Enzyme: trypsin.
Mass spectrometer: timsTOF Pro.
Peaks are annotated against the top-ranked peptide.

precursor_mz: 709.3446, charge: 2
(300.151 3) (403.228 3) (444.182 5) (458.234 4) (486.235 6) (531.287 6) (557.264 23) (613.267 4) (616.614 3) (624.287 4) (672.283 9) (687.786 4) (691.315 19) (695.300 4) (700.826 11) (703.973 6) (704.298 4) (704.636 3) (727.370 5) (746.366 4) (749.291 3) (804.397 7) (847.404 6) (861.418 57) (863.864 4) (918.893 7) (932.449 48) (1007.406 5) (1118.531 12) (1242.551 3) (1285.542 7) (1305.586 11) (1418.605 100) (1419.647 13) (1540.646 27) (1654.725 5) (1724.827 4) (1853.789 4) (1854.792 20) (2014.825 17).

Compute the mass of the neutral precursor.
1416.675 Da = 2 × (m/z − 1.00728).

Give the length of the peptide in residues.
12 residues long.

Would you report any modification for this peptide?
Yes. Modification list: carbamidomethylation on C8.

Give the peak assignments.
861.42 is y7 | 932.45 is y8 | 557.26 is b5 | 691.32 is y5 | 1118.53 is y9 | 700.83 is p-NH3²⁺ | 804.40 is y6 | 486.24 is b4 | 531.29 is y4 | 727.37 is b7 | 444.18 is int GEWA | 624.29 is y10²⁺ | 458.23 is a4 | 300.15 is b3 | 403.23 is y3

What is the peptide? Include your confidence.
LGEWAGLC(+57.02)QLDR
Probability correct: 99%

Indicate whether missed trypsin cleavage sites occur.
Count: 0.

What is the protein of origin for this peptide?
40S ribosomal protein S12 (PDIGIT_LOCUS6139, A0A9W4UF03), residues 102 to 113.

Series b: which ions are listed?
b3, b4, b5 and b7.

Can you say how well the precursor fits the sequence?
m/z (calc) = 709.3483; error = -5.2 ppm.